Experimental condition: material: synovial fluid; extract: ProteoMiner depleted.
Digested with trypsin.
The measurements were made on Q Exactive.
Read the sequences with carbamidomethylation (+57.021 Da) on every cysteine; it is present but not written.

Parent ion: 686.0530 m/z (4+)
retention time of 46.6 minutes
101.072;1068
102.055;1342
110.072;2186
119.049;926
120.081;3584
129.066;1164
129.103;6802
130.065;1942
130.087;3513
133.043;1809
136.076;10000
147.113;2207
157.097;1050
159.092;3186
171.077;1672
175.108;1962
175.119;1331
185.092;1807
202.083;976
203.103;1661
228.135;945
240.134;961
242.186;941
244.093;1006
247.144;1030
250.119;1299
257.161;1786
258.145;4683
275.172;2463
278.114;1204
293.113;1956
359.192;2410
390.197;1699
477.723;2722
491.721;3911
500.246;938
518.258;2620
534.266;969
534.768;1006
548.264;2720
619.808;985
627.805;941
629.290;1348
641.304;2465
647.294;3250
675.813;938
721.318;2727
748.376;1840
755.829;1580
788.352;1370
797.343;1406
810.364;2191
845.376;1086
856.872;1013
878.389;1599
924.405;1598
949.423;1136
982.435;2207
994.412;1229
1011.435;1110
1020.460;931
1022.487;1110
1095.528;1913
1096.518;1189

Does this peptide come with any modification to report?
None to report.

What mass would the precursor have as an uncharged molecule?
It comes to 2740.183 Da, via (m/z − 1.00728) × 4.

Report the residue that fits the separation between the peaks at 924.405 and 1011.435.
The residue matching the gap of 87.030 is serine (S), residue mass 87.032.

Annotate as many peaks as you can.
101.072: imm. Q, 102.055: imm. E, 110.072: imm. H, 129.103: y1-H2O, 130.087: y1-NH3, 133.043: imm. C(cam), 136.076: imm. Y, 147.113: y1, 159.092: imm. W, 175.108: a2, 185.092: b2-H2O, 202.083: internal-SN, 203.103: b2, 244.093: internal-QD, 250.119: internal-NY-CO, 257.161: y2-H2O, 258.145: y2-NH3, 275.172: y2, 278.114: internal-NY, 293.113: internal-YE, 390.197: y3, 491.721: b9++, 500.246: y4-H2O, 518.258: y4, 548.264: b10++, 629.290: y5-H2O, 641.304: b11++, 647.294: y5, 721.318: b12++, 755.829: b13-H2O++, 788.352: b7, 810.364: y6, 845.376: b8, 856.872: b15-H2O++, 924.405: y7, 982.435: b9, 994.412: y8-NH3, 1011.435: y8, 1095.528: b10

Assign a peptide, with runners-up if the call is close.
TTEGRQDGHLWCSTTSNYEQDQK
Certainty: 99%

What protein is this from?
Fibronectin (FN1, Q28377), residues 375 to 397.

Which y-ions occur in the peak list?
y1, y2, y3, y4, y5, y6, y7 and y8.

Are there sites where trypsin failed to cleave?
The count is 1, after R5.

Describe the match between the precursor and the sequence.
The computed m/z is 686.0519; the error is therefore +1.7 ppm.